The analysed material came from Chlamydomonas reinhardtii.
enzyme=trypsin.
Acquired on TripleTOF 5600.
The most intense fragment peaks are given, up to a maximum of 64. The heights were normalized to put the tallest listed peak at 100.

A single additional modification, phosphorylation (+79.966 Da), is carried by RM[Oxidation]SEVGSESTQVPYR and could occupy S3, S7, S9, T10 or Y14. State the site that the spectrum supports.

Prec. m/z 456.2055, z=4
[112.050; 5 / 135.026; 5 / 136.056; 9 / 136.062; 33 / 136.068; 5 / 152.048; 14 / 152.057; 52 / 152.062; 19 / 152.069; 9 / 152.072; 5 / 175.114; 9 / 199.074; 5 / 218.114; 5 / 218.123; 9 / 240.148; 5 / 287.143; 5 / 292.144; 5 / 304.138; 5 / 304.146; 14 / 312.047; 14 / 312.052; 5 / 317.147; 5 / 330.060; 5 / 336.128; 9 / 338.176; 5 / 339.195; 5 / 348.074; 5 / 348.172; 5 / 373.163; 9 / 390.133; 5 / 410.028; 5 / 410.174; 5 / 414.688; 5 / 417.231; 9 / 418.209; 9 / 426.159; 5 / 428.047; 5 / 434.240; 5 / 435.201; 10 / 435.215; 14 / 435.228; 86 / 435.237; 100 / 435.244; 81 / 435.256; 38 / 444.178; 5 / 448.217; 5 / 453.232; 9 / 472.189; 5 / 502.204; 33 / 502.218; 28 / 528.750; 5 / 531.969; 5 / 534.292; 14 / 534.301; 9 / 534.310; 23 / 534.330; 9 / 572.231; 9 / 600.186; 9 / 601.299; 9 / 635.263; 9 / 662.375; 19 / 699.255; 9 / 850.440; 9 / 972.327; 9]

b4 at 600.186 and b5 at 699.255 can be explained by S3 but not by S7. Take b4 at 600.186, b5 at 699.255 and y7 at 850.440: this evidence fits S3 and not S9. When tested against b4 at 600.186, b5 at 699.255 and y7 at 850.440, the placement at S3 holds and the placement at T10 does not. Assigned site S3: RM[Oxidation]S[Phospho]EVGSESTQVPYR.

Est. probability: 98%
Ions assigned: 338.176 = y2 | 435.237 = y3 | 218.123 = y3++ | 534.301 = y4 | 850.440 = y7 | 304.146 = b2 | 600.186 = b4 | 699.255 = b5 | 418.209 = y3-NH3 | 240.148 = b2-CH4SO | 373.163 = b3-H3PO4 | 502.204 = b4-H3PO4 | 317.147 = internal-STQ